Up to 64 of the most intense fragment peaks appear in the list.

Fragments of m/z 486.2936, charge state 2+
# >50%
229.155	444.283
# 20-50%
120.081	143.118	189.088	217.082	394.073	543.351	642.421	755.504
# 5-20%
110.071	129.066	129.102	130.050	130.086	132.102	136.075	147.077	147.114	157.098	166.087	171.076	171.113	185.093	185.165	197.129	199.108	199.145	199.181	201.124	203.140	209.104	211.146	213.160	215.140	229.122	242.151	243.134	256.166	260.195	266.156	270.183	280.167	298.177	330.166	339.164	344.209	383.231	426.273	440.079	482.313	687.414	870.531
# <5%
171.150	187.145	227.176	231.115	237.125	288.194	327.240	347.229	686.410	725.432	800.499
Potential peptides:
1) TDLVVPSIK (prob. 99%)
PTMs: none
Formula: C44H78N10O14
Calculated monoisotopic mass: 970.5699 Da
Intensity explained: 37%
Cleavages seen: 8 of 8
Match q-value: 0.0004
Taxon: Danio rerio
Peptide ends: one end was not made by the enzyme
Peak assignments: 147.11 -> y1 | 260.20 -> y2 | 347.23 -> y3 | 444.28 -> y4 | 543.35 -> y5 | 642.42 -> y6 | 755.50 -> y7 | 870.53 -> y8 | 217.08 -> b2 | 330.17 -> b3 | 129.10 -> y1-H2O | 130.09 -> y1-NH3 | 426.27 -> y4-H2O | 189.09 -> a2 | 280.17 -> int(PSI-H2O) | 298.18 -> int(PSI) | 383.23 -> int(VVPS)

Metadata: The sample was prepared from Danio rerio. Sample conditions: material: gut; genotype: wild type. The digest was prepared with trypsin. Instrument: Orbitrap Exploris 480 (fragmentation by HCD).